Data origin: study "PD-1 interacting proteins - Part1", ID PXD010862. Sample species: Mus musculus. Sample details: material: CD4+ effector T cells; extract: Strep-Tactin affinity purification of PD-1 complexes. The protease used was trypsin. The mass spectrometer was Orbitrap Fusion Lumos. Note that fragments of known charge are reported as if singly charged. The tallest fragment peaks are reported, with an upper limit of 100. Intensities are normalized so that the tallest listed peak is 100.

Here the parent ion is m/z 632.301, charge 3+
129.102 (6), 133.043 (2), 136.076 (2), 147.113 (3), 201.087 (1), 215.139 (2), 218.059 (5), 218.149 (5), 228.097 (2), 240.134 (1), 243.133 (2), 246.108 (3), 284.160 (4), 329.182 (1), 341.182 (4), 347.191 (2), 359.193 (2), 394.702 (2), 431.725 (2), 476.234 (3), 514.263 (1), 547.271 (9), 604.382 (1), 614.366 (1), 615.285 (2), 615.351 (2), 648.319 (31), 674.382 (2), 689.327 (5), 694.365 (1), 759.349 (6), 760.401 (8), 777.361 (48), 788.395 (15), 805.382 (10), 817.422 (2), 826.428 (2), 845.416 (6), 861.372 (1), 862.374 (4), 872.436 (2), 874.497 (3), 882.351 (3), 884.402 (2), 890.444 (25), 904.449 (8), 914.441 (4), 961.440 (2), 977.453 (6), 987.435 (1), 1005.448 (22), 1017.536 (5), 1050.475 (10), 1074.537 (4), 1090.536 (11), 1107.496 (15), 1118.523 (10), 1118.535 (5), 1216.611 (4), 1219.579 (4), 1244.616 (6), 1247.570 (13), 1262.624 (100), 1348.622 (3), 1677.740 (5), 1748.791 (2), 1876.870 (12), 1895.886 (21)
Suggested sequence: KKMEDGVGC[+57.0215]LETAEEAK, probability 99%
Theoretical neutral mass: 1893.8812 Da
Share of listed intensity explained: 56%
Cleavages seen: 12 of 16
Species: Mus musculus
Peaks accounted for: 129.102 is b2(2+), 133.043 is imm C(cam), 147.113 is y1, 201.087 is internal AE, 215.139 is internal LE-CO, 218.059 is internal GC[+57.0215], 218.149 is y2, 243.133 is internal LE, 329.182 is y3-H2O, 347.191 is y3, 394.702 is b7(2+), 476.234 is y4, 547.271 is y5, 615.285 is b5-NH3, 648.319 is y6, 689.327 is b6, 759.349 is y7-H2O, 760.401 is a7, 777.361 is y7, 788.395 is b7, 817.422 is a8, 845.416 is b8, 872.436 is y8-H2O, 890.444 is y8, 977.453 is a9, 987.435 is b9-H2O, 1005.448 is b9, 1050.475 is y9, 1090.536 is a10, 1107.496 is y10, 1118.535 is b10, 1219.579 is a11, 1247.570 is b11, 1348.622 is b12, 1677.740 is b15, 1748.791 is b16